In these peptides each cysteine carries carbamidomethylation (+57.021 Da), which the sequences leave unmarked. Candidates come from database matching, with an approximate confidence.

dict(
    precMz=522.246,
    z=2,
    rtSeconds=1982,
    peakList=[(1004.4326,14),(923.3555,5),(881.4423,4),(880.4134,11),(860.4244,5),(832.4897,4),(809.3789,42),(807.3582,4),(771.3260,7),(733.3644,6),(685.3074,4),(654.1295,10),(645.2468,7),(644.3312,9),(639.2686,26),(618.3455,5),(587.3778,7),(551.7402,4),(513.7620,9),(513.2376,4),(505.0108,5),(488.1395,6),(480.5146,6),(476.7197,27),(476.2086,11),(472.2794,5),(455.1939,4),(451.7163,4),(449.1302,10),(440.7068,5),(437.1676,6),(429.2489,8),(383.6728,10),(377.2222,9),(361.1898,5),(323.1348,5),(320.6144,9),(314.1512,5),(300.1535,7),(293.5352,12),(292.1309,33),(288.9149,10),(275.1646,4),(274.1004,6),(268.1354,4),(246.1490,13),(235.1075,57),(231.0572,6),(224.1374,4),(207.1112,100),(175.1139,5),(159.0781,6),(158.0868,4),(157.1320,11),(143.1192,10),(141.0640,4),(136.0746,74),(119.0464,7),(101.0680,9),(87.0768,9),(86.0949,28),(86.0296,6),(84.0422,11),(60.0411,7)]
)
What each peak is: 361.1898 (y(3)) | 476.2086 (y(4)) | 639.2686 (y(5)) | 809.3789 (y(7)) | 880.4134 (y(8)) | 440.7068 (y(8)++) | 235.1075 (b(2)) | 292.1309 (b(3)) | 207.1112 (a(2)) | 513.2376 (p-H2O++) | 86.0949 (imm. L/I) | 136.0746 (imm. Y)
Peptide call: YAGLYDDAR, probability 0.99
PTMs: none; Formula: C46H66N12O16; Theoretical neutral mass: 1042.4720 Da; Intensity explained: 51%; Backbone bonds with an ion: 6 of 8; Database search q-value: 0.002; From protein: ABC transporter ATP-binding protein (abcA, I3R3B0); Position in protein: 98-106; Protein's organism: Haloferax mediterranei; Precursor neutral mass: 1042.477 Da; Termini: one end was not made by the enzyme; Stretches of unproven order: D7-R9

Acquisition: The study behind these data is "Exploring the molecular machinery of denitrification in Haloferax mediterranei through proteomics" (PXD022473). The biological material was derived from Haloferax mediterranei ATCC 33500. Recorded for this sample: strain: R-4 (ATCC 33500); material: membrane fraction (detergent micelles); genotype: wild type; treatment: anaerobic with 50 mM nitrate (denitrifying); time: 6 days anaerobic incubation; medium: 20% salt water with 0.5% yeast extract; extract: Triton X-100 solubilised membrane proteins; method: reversed-phase peptide LC, positive ESI QTOF, Auto MS/MS. Proteolytic enzyme: trypsin. Peptides were fragmented with CID.